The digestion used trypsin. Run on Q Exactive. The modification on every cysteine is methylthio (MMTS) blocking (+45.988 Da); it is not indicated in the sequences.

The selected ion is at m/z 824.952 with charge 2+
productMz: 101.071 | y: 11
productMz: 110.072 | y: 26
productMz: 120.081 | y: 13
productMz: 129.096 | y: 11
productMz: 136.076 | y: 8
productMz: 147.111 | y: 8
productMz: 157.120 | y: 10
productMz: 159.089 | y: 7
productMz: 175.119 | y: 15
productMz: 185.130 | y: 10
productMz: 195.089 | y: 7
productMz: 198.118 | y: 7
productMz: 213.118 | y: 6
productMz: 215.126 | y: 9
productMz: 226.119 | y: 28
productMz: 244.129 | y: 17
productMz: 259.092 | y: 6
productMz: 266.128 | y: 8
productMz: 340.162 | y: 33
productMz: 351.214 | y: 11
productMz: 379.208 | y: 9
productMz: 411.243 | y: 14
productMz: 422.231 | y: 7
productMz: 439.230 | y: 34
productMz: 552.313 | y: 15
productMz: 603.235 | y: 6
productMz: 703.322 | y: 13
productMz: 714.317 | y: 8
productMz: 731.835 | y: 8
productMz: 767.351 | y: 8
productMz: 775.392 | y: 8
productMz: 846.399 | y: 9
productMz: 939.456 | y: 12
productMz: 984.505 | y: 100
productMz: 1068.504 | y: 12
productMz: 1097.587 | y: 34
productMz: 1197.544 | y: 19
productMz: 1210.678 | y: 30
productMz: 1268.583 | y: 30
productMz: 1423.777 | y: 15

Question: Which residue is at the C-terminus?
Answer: The residue is arginine (R).

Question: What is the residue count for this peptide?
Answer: It has 15 residues.

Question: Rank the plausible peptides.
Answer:
1. PQNVILPGPAPWGFR [0.99]

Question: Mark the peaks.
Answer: 984.505 = y9, 439.230 = b4, 1097.587 = y10, 340.162 = b3, 1210.678 = y11, 226.119 = b2, 552.313 = b5, 175.119 = y1, 1423.777 = y13, 120.081 = immonium F, 101.071 = immonium Q, 379.208 = y3, 159.089 = immonium W

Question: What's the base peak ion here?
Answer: For m/z 984.505, the assignment is y9: the last 9 residues (PGPAPWGFR), charge 1+.

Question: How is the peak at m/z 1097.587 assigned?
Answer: The peak at m/z 1097.587 is assigned to y10, which represents the last 10 residues (LPGPAPWGFR), charge 1+.

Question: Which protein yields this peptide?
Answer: PDZ and LIM domain protein 3 (PDLIM3, Q9PU47), residues 2 to 16.

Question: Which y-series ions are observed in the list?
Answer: y1, y3, y9, y10, y11 and y13.